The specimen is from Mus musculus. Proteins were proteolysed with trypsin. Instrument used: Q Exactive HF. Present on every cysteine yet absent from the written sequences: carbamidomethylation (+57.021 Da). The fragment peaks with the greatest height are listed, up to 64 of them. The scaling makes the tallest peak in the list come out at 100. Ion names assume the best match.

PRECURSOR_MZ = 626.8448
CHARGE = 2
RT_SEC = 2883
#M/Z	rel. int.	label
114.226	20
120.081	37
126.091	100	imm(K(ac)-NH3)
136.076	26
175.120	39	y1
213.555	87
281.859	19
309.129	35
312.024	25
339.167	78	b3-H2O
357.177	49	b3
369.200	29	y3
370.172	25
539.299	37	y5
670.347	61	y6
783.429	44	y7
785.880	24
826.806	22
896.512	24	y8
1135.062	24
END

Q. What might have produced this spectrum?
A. EGK(ac)LIMGIGHR (0.99)

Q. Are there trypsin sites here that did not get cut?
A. The peptide contains none.